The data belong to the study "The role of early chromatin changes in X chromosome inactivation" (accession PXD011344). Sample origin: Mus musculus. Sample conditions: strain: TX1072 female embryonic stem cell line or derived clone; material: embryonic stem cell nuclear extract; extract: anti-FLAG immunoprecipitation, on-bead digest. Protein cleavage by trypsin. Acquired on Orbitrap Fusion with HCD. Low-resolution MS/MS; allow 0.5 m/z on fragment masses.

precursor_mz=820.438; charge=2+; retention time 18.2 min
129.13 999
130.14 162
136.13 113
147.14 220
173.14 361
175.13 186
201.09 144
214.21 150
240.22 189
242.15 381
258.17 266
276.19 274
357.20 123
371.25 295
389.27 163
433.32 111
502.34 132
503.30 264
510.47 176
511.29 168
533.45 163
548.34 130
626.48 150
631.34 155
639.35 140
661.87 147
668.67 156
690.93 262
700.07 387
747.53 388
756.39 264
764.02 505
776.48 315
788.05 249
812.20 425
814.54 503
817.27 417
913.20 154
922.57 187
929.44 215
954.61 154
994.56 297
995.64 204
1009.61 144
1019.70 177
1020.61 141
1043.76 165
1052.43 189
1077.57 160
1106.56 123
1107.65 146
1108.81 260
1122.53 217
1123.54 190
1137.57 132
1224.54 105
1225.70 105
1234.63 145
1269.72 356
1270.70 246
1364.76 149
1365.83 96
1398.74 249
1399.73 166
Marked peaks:
- y1 +K, 147.14
- y2 +E, 276.19
- y3 +I, 389.27
- y4 +N, 503.30
- y5 +K, 631.34
- y7 2+ +SF, 433.32
- y8 +E, 994.56
- y9 +Q, 1122.53
- y10 +F, 1269.72
- y11 +E, 1398.74
- y11 2+, 700.07
- y12 2+ +K, 764.02
- b2 +LK, 242.15
- b3 +E, 371.25
- b8, 1009.61
- b9 +K, 1137.57
- b11 +NI, 1364.76
- b12 2+ +E, 747.53
- y1-H2O, 129.13
- y2-H2O, 258.17
- b10-NH3, 1234.63
- a2, 214.21
- b10 2+ or y10-H2O 2+, 626.48
- y8 13C, 995.64
- y9 13C, 1123.54
- y10 13C, 1270.70
- b11 13C, 1365.83
- y11 13C, 1399.73
Peptide call: LKEFQESFKNIEK
How sure: confident
PTMs: none | Formula: C75H118N18O23 | Calculated mass: 1638.8617 Da | Explained intensity: 50% | Bonds covered: 11 of 12 | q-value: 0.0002 | From protein: Microtubule-actin cross-linking factor 1, isoforms 1/2/3/4 (Macf1, Q9QXZ0) | Residues: 4976-4988 | Measured neutral mass: 1638.861 Da | Residues the ladder does not order: S7-F8